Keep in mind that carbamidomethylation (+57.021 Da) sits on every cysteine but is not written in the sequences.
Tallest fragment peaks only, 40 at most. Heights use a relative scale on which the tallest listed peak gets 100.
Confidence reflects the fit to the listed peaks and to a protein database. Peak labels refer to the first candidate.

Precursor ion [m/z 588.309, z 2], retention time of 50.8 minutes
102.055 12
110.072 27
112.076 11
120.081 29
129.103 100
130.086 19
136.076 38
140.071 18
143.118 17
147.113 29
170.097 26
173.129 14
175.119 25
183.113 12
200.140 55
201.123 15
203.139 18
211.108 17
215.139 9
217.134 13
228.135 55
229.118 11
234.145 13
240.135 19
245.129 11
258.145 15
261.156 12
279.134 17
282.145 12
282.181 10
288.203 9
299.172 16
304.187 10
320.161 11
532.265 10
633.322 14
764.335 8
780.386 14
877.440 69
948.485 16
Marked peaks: 175.119 [y1+]; 288.203 [y2+]; 633.322 [y5+]; 780.386 [y6+]; 877.440 [y7+]; 948.485 [y8+]; 228.135 [b2+]; 299.172 [b3+]; 211.108 [b2-NH3+]; 282.145 [b3-NH3+]; 200.140 [a2+]; 282.181 [LAP internal]; 102.055 [immonium E]; 120.081 [immonium F]
Proposed sequence: NLAPFSEELR
Est. probability: 99%
Modifications: none
Elemental formula: C52H82N14O17
Calculated monoisotopic mass: 1174.5982 Da
Bonds covered: 6 of 9
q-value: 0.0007
Species: Equus caballus
Neutral mass: 1174.603 Da

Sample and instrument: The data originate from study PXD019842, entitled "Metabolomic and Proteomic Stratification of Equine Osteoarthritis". The origin of the sample is Equus caballus. Conditions of this sample: material: synovial fluid; extract: ProteoMiner depleted. The proteins were cleaved with trypsin. MS used: Q Exactive.